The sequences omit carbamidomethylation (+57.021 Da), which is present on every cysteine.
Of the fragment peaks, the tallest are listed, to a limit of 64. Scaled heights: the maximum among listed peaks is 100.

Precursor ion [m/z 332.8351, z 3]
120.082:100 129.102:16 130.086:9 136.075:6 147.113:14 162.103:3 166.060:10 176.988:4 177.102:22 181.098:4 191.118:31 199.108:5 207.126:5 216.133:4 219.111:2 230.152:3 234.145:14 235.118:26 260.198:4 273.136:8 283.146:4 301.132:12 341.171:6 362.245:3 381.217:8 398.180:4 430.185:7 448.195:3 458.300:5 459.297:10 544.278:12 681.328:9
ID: AFPHYFSK
Conf.: high
PTMs: none; Chemical formula: C50H65N11O11; Monoisotopic mass: 995.4865 Da; Precursor error: -3.0 ppm; Intensity explained: 78%; Cleavages seen: 6 of 7; Taxon: Rattus norvegicus
Explained peaks:
147.11  y1
234.15  y2
381.22  y3
544.28  y4
681.33  y5
341.17  y5++
219.11  b2
129.10  y1-H2O
130.09  y1-NH3
216.13  y2-H2O
191.12  a2
207.13  int. PH-CO
235.12  int. PH
273.14  int. HY-CO
301.13  int. HY
398.18  int. PHY
448.20  int. HYF
120.08  imm(F)
136.08  imm(Y)

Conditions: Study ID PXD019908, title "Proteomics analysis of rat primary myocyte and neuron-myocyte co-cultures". Organism of origin: Rattus norvegicus. Sample conditions: material: neonatal cardiomyocyte and sympathetic neuron co-culture cells; treatment: co-culture with sympathetic stellate neurons. The sample was digested using trypsin. The peptides were measured on Q Exactive.